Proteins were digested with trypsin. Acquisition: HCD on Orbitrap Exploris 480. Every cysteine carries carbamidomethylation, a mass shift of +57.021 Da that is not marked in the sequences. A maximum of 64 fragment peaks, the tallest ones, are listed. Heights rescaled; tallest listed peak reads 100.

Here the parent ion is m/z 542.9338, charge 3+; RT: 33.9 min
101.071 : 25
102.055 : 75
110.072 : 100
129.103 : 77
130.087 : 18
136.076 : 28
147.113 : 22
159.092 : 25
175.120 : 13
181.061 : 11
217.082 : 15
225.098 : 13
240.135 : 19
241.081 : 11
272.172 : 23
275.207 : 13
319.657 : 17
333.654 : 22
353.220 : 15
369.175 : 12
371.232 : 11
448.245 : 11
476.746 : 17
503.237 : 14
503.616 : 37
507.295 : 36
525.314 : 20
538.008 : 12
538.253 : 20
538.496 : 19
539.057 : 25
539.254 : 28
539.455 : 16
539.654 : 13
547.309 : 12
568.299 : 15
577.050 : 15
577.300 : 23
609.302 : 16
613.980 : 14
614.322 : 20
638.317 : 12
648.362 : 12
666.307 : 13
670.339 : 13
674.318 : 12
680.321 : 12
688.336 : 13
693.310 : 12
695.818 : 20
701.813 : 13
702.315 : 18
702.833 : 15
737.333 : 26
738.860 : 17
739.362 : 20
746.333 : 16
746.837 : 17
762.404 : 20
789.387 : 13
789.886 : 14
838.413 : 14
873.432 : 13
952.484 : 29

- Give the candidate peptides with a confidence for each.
  HVHEYAQNTVETAK (confident, 99%)

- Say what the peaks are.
  110.072 [immonium H], 129.103 [y_1-H2O], 102.055 [immonium E], 136.076 [immonium Y], 737.333 [b_6], 101.071 [immonium Q], 333.654 [b_5^2+], 147.113 [y_1], 762.404 [y_7], 130.087 [y_1-NH3], 503.237 [b_4], 873.432 [y_8-NH3], 666.307 [b_5], 369.175 [b_6^2+], 547.309 [y_5], 648.362 [y_6], 448.245 [y_4]

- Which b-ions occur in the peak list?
  b4, b5 and b6.

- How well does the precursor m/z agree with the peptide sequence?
  Computed m/z 542.9339, giving -0.1 ppm error.

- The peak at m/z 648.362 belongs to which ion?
  The peak at m/z 648.362 is y_6: the last 6 residues (TVETAK), charge 1+.